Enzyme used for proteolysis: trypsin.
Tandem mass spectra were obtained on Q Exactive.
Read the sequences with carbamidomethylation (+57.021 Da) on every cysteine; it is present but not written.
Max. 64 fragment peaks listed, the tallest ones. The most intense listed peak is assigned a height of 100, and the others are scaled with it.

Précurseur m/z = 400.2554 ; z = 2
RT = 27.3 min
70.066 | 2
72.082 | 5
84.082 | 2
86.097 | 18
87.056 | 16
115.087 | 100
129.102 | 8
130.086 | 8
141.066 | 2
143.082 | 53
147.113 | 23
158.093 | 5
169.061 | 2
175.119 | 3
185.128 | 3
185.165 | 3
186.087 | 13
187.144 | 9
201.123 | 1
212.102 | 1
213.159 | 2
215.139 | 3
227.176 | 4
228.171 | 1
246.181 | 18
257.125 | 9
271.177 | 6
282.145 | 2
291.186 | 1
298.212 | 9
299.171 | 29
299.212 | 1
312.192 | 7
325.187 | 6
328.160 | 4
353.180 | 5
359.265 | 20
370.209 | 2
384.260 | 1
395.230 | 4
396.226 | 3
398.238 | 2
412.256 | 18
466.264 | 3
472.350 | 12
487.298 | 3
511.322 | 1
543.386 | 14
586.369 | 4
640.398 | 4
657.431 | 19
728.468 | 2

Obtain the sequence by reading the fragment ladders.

Given a precursor m/z of 400.2554 and a charge of 2+, the neutral mass equals 798.496 Da.

y ions read from the C-terminal end; the starting point is water plus a proton (19.018):
y1 147.113: +128.095 = K
y2 246.181: +99.068 = V
y3 359.265: +113.084 = L/I
y4 472.350: +113.085 = L/I
y5 543.386: +71.036 = A
y6 657.431: +114.045 = N
y7 728.468: +71.037 = A
Difference between MH+ and the last y ion: 71.04 = A

b series from the N-terminal end, starting value H+ (1.007):
b2 143.082: +142.075 = a mass that would fit A + A
b3 257.125: +114.043 = N
b4 328.160: +71.035 = A

Calculated mass 798.496 Da; matched peptide AANALLVK. The steps do not tell L from I, so the letters chosen there are not shown by the ladders.

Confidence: confident, 99%
Fragment matches: 72.082 = imm(V) | 84.082 = imm(K-NH3) | 86.097 = imm(L/I) | 87.056 = imm(N) | 115.087 = a(2)+ | 129.102 = y(1)-H2O+ | 130.086 = y(1)-NH3+ | 143.082 = b(2)+ | 147.113 = y(1)+ | 158.093 = int AN-CO | 185.128 = int AL | 185.165 = int LV-CO | 186.087 = int AN | 213.159 = int LV | 227.176 = int LL | 228.171 = y(2)-H2O+ | 246.181 = y(2)+ | 257.125 = b(3)+ | 298.212 = int ALL | 299.171 = int NAL | 328.160 = b(4)+ | 359.265 = y(3)+ | 370.209 = int ANAL | 412.256 = int NALL | 472.350 = y(4)+ | 543.386 = y(5)+ | 640.398 = y(6)-NH3+ | 657.431 = y(6)+ | 728.468 = y(7)+